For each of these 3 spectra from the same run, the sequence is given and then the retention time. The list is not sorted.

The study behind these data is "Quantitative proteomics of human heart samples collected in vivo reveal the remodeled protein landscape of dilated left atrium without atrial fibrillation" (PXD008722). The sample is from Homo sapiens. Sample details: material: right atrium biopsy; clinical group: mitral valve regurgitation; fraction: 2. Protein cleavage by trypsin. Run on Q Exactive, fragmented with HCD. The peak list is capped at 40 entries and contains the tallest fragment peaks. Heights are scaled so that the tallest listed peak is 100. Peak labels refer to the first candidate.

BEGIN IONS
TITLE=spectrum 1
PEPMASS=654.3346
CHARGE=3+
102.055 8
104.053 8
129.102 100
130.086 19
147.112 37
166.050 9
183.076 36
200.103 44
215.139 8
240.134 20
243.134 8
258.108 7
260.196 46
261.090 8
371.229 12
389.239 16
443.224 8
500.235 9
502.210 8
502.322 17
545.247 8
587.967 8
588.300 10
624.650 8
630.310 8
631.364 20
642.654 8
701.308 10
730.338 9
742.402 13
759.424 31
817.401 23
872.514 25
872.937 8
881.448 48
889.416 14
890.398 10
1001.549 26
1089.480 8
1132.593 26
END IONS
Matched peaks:
| m/z | ion |
|---|---|
| 147.112 | y1 |
| 260.196 | y2 |
| 389.239 | y3 |
| 502.322 | y4 |
| 631.364 | y5 |
| 759.424 | y6 |
| 872.514 | y7 |
| 1001.549 | y8 |
| 1132.593 | y9 |
| 817.401 | y13²⁺ |
| 881.448 | y14²⁺ |
| 587.967 | y14³⁺ |
| 200.103 | b2 |
| 443.224 | b4 |
| 701.308 | b6 |
| 1089.480 | b9 |
| 545.247 | b9²⁺ |
| 730.338 | b12²⁺ |
| 129.102 | y1-H2O |
| 130.086 | y1-NH3 |
| 371.229 | y3-H2O |
| 742.402 | y6-NH3 |
| 872.937 | y14-NH3²⁺ |
| 183.076 | b2-NH3 |
| 215.139 | int(EI-CO) |
| 243.134 | int(EI) |
| 258.108 | int(QE) |
| 261.090 | int(ME) |
| 500.235 | int(EIQE) |
| 502.210 | int(KDEE) |
| 102.055 | immonium E |
| 104.053 | immonium M |
| 588.300 | y14³⁺ M+1 |
Interpretation: AQKDEEKMEIQEIQ(deam)LK (99%)
tR = 33.2 min

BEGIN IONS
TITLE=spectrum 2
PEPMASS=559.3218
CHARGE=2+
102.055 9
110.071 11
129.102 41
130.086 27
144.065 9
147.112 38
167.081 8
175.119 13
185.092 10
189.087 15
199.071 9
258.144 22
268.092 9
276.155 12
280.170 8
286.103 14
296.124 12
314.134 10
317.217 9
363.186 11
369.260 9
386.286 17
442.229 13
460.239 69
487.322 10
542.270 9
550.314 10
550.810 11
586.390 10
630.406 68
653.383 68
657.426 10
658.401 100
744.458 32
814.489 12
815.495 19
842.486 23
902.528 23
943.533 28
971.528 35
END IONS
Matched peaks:
| m/z | ion |
|---|---|
| 147.112 | y1 |
| 276.155 | y2 |
| 363.186 | y3 |
| 460.239 | y4 |
| 369.260 | b3 |
| 280.170 | b4²⁺ |
| 658.401 | b5 |
| 842.486 | b7 |
| 971.528 | b8 |
| 129.102 | y1-H2O |
| 130.086 | y1-NH3 |
| 258.144 | y2-H2O |
| 442.229 | y4-H2O |
| 630.406 | a5 |
| 814.489 | a7 |
| 943.533 | a8 |
| 550.314 | parent-H2O²⁺ |
| 550.810 | parent-NH3²⁺ |
| 167.081 | int(PS-H2O) |
| 185.092 | int(PS) |
| 296.124 | int(PSE-H2O) |
| 314.134 | int(PSE) |
| 102.055 | immonium E |
Interpretation: RLVW(kyn)VPSEK (90%)
tR = 30.1 min

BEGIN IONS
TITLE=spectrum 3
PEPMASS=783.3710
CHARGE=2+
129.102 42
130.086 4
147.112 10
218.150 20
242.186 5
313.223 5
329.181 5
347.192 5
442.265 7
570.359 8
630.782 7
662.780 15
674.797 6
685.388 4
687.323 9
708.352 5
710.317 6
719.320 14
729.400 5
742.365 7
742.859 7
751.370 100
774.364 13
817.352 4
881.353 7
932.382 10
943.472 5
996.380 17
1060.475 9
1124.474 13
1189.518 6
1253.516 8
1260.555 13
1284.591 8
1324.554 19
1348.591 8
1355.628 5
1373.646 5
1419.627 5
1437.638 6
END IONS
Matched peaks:
| m/z | ion |
|---|---|
| 147.112 | y1 |
| 218.150 | y2 |
| 347.192 | y3 |
| 881.353 | y7 |
| 996.380 | y8 |
| 1124.474 | y9 |
| 1253.516 | y10 |
| 1324.554 | y11 |
| 662.780 | y11²⁺ |
| 1437.638 | y12 |
| 719.320 | y12²⁺ |
| 242.186 | b2 |
| 313.223 | b3 |
| 442.265 | b4 |
| 570.359 | b5 |
| 685.388 | b6 |
| 943.472 | b8 |
| 1348.591 | b11 |
| 674.797 | b11²⁺ |
| 1419.627 | b12 |
| 710.317 | b12²⁺ |
| 129.102 | y1-H2O |
| 130.086 | y1-NH3 |
| 329.181 | y3-H2O |
| 817.352 | y7-CH4SO |
| 932.382 | y8-CH4SO |
| 1060.475 | y9-CH4SO |
| 1189.518 | y10-CH4SO |
| 1260.555 | y11-CH4SO |
| 630.782 | y11-CH4SO²⁺ |
| 1373.646 | y12-CH4SO |
| 687.323 | y12-CH4SO²⁺ |
| 1284.591 | b11-CH4SO |
| 1355.628 | b12-CH4SO |
| 751.370 | parent-CH4SO²⁺ |
| 774.364 | parent-H2O²⁺ |
Interpretation: KLAEKDEEM(ox)EQ(deam)AK (99%)
tR = 7.0 min